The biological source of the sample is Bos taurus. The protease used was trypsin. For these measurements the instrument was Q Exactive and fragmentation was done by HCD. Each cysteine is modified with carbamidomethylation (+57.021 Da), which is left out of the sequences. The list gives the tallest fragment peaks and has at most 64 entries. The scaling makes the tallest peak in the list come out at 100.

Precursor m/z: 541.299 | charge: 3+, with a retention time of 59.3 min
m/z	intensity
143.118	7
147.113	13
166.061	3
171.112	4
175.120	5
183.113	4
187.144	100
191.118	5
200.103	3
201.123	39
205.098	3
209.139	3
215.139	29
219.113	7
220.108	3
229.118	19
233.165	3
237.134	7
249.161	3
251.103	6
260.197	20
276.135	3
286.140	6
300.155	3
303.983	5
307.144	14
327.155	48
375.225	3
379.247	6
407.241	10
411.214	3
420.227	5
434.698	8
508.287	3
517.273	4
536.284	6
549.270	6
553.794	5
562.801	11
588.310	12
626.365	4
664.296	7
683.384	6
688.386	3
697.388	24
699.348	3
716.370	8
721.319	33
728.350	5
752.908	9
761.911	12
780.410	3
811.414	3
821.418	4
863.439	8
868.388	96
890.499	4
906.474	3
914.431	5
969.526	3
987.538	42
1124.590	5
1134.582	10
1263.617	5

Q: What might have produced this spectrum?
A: VEGIVHPTTAEIDLK, probability 0.99

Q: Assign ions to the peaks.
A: 147.113 is y(1), 201.123 is a(2), 229.118 is b(2), 260.197 is y(2), 286.140 is b(3), 300.155 is int. EGI, 375.225 is y(3), 407.241 is int. GIVH, 553.794 is y(10)-H2O++, 562.801 is y(10)++, 688.386 is y(6), 697.388 is y(13)++, 752.908 is y(14)-H2O++, 761.911 is y(14)++, 969.526 is y(9)-H2O, 987.538 is y(9), 1124.590 is y(10), 1134.582 is b(11)
Apparently also in the isolation window: FAFQAEVNR [z=2] - 175.120 is y(1), 219.113 is b(2), 517.273 is y(4), 588.310 is y(5), 716.370 is y(6), 863.439 is y(7)